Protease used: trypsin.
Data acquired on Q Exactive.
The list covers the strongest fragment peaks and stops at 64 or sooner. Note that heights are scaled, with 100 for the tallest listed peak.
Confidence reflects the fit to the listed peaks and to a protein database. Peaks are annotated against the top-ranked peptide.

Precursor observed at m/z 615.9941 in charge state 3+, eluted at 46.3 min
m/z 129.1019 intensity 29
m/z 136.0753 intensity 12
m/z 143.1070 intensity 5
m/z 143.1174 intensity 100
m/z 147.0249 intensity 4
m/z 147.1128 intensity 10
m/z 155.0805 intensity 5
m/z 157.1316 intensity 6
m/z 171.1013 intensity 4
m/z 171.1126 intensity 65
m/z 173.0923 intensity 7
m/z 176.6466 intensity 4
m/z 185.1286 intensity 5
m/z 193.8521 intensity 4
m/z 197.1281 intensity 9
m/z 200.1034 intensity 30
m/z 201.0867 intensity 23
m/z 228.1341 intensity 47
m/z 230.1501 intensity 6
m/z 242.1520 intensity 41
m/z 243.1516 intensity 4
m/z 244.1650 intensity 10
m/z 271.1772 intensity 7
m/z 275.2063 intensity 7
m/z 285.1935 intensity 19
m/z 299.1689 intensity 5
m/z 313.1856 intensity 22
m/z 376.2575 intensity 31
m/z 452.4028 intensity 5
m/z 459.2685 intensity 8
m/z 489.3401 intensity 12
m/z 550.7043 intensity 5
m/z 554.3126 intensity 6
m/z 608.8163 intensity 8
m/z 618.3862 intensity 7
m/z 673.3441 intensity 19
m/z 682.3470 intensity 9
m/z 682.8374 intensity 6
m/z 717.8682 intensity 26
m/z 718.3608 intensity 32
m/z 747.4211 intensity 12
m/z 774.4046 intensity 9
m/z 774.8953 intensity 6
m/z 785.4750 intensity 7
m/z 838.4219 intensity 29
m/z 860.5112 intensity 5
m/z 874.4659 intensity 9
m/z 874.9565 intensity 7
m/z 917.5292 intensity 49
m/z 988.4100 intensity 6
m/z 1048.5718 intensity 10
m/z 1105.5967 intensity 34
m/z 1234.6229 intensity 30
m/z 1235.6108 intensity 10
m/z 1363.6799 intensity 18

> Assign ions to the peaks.
  147.1128 y1
  275.2063 y2
  376.2575 y3
  489.3401 y4
  618.3862 y5
  747.4211 y6
  860.5112 y7
  917.5292 y8
  459.2685 y8++
  1048.5718 y9
  1105.5967 y10
  1234.6229 y11
  1363.6799 y12
  682.3470 y12++
  717.8682 y13++
  774.4046 y14++
  838.4219 y16++
  171.1126 b2
  228.1341 b3
  299.1689 b4
  129.1019 y1-H2O
  608.8163 y11-H2O++
  673.3441 y12-H2O++
  143.1174 a2
  271.1772 a4
  173.0923 AE-CO internal
  185.1286 AL internal
  200.1034 AGA internal
  201.0867 AE internal
  230.1501 TK internal
  242.1520 GAL internal
  313.1856 AGAL internal

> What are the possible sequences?
VAGALAEEGMGLEEITKK
Assignment confidence: almost certain, 99%
Other candidates: nothing close

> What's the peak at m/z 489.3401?
Ion: y4. m/z: 489.3401. Corresponds to the last 4 residues (ITKK), charge 1+.

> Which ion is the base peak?
mz=143.1174; ion=a2; description=the first 2 residues (VA), charge 1+, minus CO

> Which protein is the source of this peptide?
Triokinase/FMN cyclase (Tkfc, Q4KLZ6), residues 163 to 180.